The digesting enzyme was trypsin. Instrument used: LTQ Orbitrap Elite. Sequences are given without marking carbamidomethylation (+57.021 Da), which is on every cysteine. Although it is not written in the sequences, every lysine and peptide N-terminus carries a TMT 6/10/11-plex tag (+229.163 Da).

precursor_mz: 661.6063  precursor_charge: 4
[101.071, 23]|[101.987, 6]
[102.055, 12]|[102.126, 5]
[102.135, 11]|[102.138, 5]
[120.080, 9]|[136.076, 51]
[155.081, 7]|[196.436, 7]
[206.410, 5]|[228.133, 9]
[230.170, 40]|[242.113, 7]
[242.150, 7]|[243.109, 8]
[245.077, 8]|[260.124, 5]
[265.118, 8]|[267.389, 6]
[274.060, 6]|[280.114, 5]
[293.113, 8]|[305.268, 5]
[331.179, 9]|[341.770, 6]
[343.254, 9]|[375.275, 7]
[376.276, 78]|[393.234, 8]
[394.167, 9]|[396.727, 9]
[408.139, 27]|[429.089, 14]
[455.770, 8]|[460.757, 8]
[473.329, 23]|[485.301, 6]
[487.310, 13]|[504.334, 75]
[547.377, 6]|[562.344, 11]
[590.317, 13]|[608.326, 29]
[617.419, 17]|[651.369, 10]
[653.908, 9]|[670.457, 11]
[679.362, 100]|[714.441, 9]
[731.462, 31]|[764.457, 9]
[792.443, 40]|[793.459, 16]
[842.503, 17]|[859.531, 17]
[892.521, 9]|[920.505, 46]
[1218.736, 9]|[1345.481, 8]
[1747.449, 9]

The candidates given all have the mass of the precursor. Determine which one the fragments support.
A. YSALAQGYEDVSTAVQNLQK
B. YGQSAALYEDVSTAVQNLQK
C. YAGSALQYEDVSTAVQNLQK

C: YAGSALQYEDVSTAVQNLQK. b and y ions matched in the spectrum: 7 for A, 7 for B and 9 for C.

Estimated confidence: firm
Fragment assignments: 101.071 = imm. Q, 102.055 = imm. E, 136.076 = imm. Y, 228.133 = int VQ, 230.170 = intact tag, 242.113 = int STA-H2O, 242.150 = int LQ, 243.109 = int QN, 245.077 = int ED, 260.124 = int STA, 265.118 = int YE-CO, 293.113 = int YE, 376.276 = y1, 393.234 = b1, 408.139 = int YED, 487.310 = y2-NH3, 504.334 = y2, 590.317 = b4-H2O, 608.326 = b4, 617.419 = y3, 651.369 = a5, 679.362 = b5, 714.441 = y4-NH3, 731.462 = y4, 792.443 = b6, 920.505 = b7